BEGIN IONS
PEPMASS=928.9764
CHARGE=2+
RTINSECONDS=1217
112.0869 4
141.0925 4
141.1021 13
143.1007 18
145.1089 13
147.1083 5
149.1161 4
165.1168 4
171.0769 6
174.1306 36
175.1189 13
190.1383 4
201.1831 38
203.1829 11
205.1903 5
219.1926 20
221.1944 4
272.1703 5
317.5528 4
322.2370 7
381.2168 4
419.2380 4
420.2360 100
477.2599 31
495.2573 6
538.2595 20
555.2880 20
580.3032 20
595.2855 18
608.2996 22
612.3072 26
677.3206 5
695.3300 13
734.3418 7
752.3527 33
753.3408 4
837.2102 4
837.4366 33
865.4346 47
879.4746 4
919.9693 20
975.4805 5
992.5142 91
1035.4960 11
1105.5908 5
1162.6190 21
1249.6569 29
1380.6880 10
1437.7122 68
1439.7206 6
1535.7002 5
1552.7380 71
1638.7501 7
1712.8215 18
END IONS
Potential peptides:
  (+304.21)-DGMSGLP(+15.99)GPIGP(+15.99)P(+15.99)GPR (0.70)
  (+304.21)-DGMSGLP(+15.99)GPIGPP(+15.99)GP(+15.99)R (0.05)
  other (0.25)
These differ only in where the modification sits.
Annotation (best match):
112.09 → R-NH3 immonium
171.08 → int(P(+15.99)G)
175.12 → y1
272.17 → y2
420.24 → b1
477.26 → b2
538.26 → y5-NH3
555.29 → y5
580.30 → a3
595.29 → y6-NH3
608.30 → b3
612.31 → y6
677.32 → b4-H2O
695.33 → b4
734.34 → b5-H2O
752.35 → b5
837.44 → a6
865.43 → b6
879.47 → y9
919.97 → p-H2O++
975.48 → y10-NH3
992.51 → y10
1035.50 → b8
1105.59 → y11
1162.62 → y12
1249.66 → y13
1380.69 → y14
1437.71 → y15

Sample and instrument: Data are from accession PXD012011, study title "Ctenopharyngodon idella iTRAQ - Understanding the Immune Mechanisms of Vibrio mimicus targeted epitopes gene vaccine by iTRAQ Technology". The sample originates from Ctenopharyngodon idella. The proteins were cleaved with trypsin. Instrument | Q Exactive.